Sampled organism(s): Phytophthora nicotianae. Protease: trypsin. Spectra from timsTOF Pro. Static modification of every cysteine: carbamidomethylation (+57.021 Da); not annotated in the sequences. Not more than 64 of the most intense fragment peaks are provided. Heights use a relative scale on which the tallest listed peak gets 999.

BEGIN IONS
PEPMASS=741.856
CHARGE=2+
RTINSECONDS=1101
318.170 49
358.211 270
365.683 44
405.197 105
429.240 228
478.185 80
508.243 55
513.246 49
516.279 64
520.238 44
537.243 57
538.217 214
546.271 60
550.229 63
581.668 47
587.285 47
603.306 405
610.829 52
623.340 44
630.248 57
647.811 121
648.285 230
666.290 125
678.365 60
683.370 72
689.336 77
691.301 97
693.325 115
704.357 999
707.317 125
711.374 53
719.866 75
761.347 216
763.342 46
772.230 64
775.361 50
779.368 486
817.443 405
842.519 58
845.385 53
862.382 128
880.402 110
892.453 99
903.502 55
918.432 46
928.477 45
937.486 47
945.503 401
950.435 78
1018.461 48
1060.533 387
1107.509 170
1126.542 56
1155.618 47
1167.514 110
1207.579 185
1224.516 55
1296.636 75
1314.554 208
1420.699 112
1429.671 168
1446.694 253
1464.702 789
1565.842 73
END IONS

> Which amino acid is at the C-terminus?
Lysine (K).

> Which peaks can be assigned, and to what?
mz,ion
358.211,y3 +PNK
429.240,y4 +A
516.279,y5 +S
603.306,y6 +S
704.357,y7 +T
817.443,y8 +I
945.503,y9 +Q
1060.533,y10 +D
1207.579,y11 +F
647.811,y12++ +S
538.217,b5
779.368,b7 +QI
880.402,b8 +T
928.477,y9-NH3
689.336,y13-H2O++
761.347,b7-H2O
862.382,b8-H2O
1107.509,b11-H2O

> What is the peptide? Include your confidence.
STSFDQITSSAPNK [99%]

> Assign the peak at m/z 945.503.
The peak at m/z 945.503 belongs to y9, i.e. the last 9 residues (QITSSAPNK), charge 1+.

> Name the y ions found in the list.
y3, y4, y5, y6, y7, y8, y9, y10, y11 and y12.

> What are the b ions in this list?
b5, b7 and b8.

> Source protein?
HECT domain-containing protein (L916_21469, W2HRA2), residues 1608 to 1621; it is shared, with other genes numbering 4.